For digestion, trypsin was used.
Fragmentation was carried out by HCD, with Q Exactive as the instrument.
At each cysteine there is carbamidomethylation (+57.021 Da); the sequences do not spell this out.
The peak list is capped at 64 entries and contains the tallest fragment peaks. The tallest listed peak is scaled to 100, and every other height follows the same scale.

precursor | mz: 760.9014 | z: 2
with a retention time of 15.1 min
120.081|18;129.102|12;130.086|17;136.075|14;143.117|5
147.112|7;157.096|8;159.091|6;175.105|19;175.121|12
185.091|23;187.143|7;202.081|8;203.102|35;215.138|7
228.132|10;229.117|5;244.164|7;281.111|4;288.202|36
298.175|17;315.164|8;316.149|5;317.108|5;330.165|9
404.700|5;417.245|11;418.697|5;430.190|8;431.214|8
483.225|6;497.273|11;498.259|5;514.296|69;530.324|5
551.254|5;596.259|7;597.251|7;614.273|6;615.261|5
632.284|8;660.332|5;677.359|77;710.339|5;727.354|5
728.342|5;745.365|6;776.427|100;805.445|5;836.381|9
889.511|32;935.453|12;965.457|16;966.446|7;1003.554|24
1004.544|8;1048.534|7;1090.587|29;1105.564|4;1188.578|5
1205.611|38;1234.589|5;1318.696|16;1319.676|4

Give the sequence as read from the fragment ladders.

Neutral precursor mass: 1519.788 Da, from m/z 760.9014 at charge 2+.

Starting from water plus a proton (19.018), the y series reads from the C-terminus:
y1 175.121: +156.103 = R
y2 288.202: +113.081 = L/I
y3 417.245: +129.043 = E
y4 514.296: +97.051 = P
y5 677.359: +163.063 = Y
y6 776.427: +99.068 = V
y7 889.511: +113.084 = L/I
y8 1003.554: +114.043 = N
y9 1090.587: +87.033 = S
y10 1205.611: +115.024 = D
y11 1318.696: +113.085 = L/I
What remains between the final y ion and the whole peptide (MH+)? 202.10 = maybe T + T

b series from the N-terminal end, starting value H+ (1.007):
b2 203.102: +202.095 = a gap (could be A + M, or T + T, in either order)
b4 431.214: +228.112 = a gap (could be D + L/I, or E + V, or M + P, in either order)
b6 632.284: +201.070 = a gap (could be N + S, in either order)
b7 745.365: +113.081 = L/I

Reading, N- to C-terminus: [202.095 Da]LDSNLVYPELR (unresolved stretches are given as masses). Any L could be I.

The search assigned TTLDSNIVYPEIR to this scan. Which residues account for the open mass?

202.095 = TT (calculated 202.095)
Whole peptide: calculated 1519.788 Da, measured 1519.788.

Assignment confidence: 0.99
Labelled peaks:
136.075  imm Y
175.105  a2
175.121  y1
185.091  b2-H2O
187.143  int. TL-CO
202.081  int. SN
203.102  b2
215.138  int. TL
228.132  int. NI
229.117  int. LD
288.202  y2
298.175  b3-H2O
315.164  int. SNI
316.149  int. LDS
317.108  int. DSN
330.165  int. TLD
417.245  y3
430.190  int. LDSN
431.214  b4
497.273  y4-NH3
514.296  y4
614.273  b6-H2O
615.261  b6-NH3
632.284  b6
660.332  y5-NH3
677.359  y5
727.354  b7-H2O
728.342  b7-NH3
745.365  b7
776.427  y6
889.511  y7
1003.554  y8
1090.587  y9
1188.578  y10-NH3
1205.611  y10
1318.696  y11